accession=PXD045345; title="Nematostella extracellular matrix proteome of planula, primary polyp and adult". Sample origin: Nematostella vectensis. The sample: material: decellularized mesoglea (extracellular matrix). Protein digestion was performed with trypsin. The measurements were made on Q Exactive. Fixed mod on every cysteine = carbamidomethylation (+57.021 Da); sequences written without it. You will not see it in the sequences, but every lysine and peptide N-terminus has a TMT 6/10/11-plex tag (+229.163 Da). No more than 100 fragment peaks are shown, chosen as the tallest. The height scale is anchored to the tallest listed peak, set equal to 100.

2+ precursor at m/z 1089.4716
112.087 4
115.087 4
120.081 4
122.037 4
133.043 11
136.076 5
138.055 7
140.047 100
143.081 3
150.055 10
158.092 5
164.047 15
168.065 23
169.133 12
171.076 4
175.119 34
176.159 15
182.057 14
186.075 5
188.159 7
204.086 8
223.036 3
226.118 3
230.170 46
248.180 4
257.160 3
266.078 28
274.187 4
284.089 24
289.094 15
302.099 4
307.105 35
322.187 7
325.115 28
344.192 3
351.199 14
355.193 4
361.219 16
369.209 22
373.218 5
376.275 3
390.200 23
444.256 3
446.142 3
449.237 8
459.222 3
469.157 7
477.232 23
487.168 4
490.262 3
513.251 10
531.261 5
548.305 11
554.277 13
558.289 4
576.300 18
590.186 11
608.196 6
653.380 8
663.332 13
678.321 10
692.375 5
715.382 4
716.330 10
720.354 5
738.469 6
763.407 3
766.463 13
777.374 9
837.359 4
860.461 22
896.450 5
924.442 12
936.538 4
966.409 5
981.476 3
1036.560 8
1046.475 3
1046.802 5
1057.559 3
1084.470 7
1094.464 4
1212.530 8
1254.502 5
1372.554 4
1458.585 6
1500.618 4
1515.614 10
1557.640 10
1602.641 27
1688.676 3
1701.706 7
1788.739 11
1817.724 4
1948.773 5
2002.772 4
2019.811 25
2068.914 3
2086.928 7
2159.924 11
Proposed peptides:
  CSVSGGFCQCQGMESVR | 0.99
Modifications: only the fixed ones
Molecular formula: C83[13C]4H141N26[15N]O30S4
Explained intensity: 38%
Cleavages seen: 16 of 16
Taxon: Nematostella vectensis
Measured neutral mass: 2176.929 Da
Residues the ladder does not order: none
Fragment ions: 112.087 -> imm R-NH3, 120.081 -> imm F, 133.043 -> imm C(cam), 158.092 -> y1-NH3, 175.119 -> y1, 230.170 -> whole tag, 257.160 -> y2-NH3, 274.187 -> y2, 344.192 -> y3-NH3, 361.219 -> y3, 390.200 -> b1, 449.237 -> a2, 459.222 -> b2-H2O, 477.232 -> b2, 490.262 -> y4, 548.305 -> a3, 558.289 -> b3-H2O, 576.300 -> b3, 663.332 -> b4, 678.321 -> y6, 720.354 -> b5, 777.374 -> b6, 896.450 -> a7, 924.442 -> b7, 966.409 -> y8, 1084.470 -> b8, 1094.464 -> y9, 1212.530 -> b9, 1254.502 -> y10, 1372.554 -> b10, 1458.585 -> y12, 1500.618 -> b11, 1515.614 -> y13, 1557.640 -> b12, 1602.641 -> y14, 1688.676 -> b13, 1701.706 -> y15, 1788.739 -> y16, 1817.724 -> b14